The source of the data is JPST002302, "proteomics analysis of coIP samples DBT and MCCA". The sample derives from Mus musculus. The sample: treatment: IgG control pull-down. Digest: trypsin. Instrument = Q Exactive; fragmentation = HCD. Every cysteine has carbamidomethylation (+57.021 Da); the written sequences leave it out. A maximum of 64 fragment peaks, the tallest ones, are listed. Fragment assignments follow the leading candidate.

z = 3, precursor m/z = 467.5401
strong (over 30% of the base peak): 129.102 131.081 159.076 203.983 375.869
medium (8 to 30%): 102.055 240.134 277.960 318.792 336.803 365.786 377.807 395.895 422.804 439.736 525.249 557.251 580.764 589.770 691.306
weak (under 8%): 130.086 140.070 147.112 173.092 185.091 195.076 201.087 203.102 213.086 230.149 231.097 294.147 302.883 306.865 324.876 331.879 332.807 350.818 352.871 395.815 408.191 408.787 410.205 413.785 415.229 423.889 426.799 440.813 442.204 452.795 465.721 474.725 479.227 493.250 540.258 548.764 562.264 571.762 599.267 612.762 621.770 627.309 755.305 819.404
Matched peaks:
102.06 → imm(E)
129.10 → y1-H2O+
130.09 → y1-NH3+
131.08 → a2+
147.11 → y1+
159.08 → b2+
230.15 → y2-CH4SO+
294.15 → y2+
408.19 → y3+
410.21 → y7-CH4SO++
415.23 → y4-CH4SO+
442.20 → y7++
479.23 → y4+
525.25 → y9-CH4SO++
557.25 → y9++
562.26 → y5-CH4SO+
589.77 → y10-CH4SO++
612.76 → y10-H2O++
621.77 → y10++
691.31 → y6-CH4SO+
755.31 → y6+
819.40 → y7-CH4SO+
Shortlist:
1) SAETEKEM[+15.9949]ANM[+15.9949]K 0.99
Modifications: oxidation on M8 and oxidation on M11; Elemental formula: C54H93N15O24S2; Precursor error: +1.8 ppm; Observed mass: 1399.598 Da; Residues the ladder does not order: S1-A2, T4-E5, E7-M8